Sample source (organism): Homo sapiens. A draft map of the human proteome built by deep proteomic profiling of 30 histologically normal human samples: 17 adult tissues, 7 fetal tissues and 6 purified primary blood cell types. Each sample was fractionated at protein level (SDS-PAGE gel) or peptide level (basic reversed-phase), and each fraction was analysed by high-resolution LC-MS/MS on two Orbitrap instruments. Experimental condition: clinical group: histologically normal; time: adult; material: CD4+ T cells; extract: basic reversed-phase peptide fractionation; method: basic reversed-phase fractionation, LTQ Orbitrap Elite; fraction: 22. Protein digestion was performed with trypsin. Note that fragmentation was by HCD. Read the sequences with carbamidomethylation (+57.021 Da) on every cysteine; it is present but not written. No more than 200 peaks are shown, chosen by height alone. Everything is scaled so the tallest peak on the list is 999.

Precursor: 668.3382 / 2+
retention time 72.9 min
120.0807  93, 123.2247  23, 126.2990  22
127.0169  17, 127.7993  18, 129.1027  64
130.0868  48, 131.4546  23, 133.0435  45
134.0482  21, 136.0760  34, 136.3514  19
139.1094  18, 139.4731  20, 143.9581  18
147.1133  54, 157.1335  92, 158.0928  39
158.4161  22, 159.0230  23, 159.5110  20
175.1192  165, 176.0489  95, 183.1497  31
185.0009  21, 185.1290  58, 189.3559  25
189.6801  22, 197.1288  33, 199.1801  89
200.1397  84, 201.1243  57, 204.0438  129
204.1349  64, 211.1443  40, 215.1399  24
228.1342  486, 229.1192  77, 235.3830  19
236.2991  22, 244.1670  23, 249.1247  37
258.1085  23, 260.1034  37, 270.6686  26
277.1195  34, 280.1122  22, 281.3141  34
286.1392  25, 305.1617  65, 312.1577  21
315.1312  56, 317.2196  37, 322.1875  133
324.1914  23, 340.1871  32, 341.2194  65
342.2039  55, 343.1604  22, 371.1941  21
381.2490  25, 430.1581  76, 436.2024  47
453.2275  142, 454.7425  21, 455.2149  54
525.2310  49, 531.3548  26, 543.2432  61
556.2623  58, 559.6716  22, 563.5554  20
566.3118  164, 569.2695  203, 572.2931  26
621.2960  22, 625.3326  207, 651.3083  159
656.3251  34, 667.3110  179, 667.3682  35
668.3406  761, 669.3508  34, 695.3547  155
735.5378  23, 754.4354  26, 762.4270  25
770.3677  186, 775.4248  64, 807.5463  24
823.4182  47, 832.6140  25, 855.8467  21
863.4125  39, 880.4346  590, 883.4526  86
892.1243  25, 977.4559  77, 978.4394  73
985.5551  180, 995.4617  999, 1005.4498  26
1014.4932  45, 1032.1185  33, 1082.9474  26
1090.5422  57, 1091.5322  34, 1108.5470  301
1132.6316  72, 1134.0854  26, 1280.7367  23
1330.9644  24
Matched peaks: 175.12 = y1 | 322.19 = y2 | 453.23 = y3 | 566.31 = y4 | 695.35 = y5 | 823.42 = y6 | 880.43 = y7 | 995.46 = y8 | 1108.55 = y9 | 228.13 = b2 | 341.22 = b3 | 770.37 = b7 | 883.45 = b8 | 1014.49 = b9 | 158.09 = y1-NH3 | 305.16 = y2-NH3 | 436.20 = y3-NH3 | 863.41 = y7-NH3 | 977.46 = y8-H2O | 978.44 = y8-NH3 | 1090.54 = y9-H2O | 200.14 = a2 | 668.34 = precursor++ | 201.12 = LD-CO internal | 229.12 = LD internal | 258.11 = QE internal | 286.14 = LDG internal | 315.13 = GQE internal | 342.20 = LLD internal | 371.19 = QEL internal | 430.16 = DGQE internal | 120.08 = immonium F
Possible peptides:
1. (+43.01)-ALLDGQELMFR (confidence 99%)
Modifications: carbamylation on the N-terminus | Elemental formula: C58H94N16O18S | Precursor error: -2.6 ppm | Share of listed intensity explained: 60% | Source protein: Inhibitor of nuclear factor kappa-B kinase subunit epsilon (IKBKE, Q14164) | Position in protein: 431-441 | Organism: Homo sapiens | Order taken from the database: A1-L2